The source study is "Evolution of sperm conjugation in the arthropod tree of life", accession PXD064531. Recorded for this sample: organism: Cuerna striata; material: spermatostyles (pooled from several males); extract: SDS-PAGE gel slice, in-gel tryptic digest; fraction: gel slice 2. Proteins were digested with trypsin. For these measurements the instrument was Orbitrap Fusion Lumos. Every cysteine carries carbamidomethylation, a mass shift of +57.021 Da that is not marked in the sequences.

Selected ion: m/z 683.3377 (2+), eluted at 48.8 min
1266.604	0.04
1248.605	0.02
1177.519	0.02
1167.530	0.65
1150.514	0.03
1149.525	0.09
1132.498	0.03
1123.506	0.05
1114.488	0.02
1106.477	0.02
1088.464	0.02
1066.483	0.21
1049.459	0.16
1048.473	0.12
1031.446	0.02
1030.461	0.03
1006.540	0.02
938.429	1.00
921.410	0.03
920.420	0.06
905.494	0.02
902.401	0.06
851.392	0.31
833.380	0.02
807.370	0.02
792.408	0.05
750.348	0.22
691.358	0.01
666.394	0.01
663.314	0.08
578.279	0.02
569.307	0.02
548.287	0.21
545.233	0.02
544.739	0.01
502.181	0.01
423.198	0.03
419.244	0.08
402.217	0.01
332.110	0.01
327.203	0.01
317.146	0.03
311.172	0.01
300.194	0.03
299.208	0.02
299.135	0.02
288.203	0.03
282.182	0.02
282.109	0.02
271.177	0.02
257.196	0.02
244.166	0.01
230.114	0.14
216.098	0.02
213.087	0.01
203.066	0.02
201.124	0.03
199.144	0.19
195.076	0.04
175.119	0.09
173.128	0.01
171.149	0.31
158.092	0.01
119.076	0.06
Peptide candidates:
1. VVTQSTSDEMLR [0.99]
Modifications: none | Chemical formula: C55H96N16O22S | Monoisotopic mass: 1364.6606 Da | Precursor mass error: +0.2 ppm | Explained intensity: 85% | Bond coverage: 11 of 11 | Measured neutral mass: 1364.661 Da | Order not shown by the fragments: none
Interpreted peaks:
y1-NH3 158.09
a2 171.15
internal VT-CO 173.13
y1 175.12
b2 199.14
internal VT 201.12
internal SD 203.07
internal QS 216.10
internal TQ 230.11
y2-NH3 271.18
b3-H2O 282.18
y2 288.20
internal TQS-H2O 299.14
b3 300.19
internal TQS 317.15
internal SDE 332.11
y3-NH3 402.22
y3 419.24
y4 548.29
y5 663.31
y6 750.35
y7-H2O 833.38
y7 851.39
y8-H2O 920.42
y8 938.43
y9-H2O 1048.47
y9-NH3 1049.46
y9 1066.48
y10-H2O 1149.53
y10-NH3 1150.51
y10 1167.53
y11 1266.60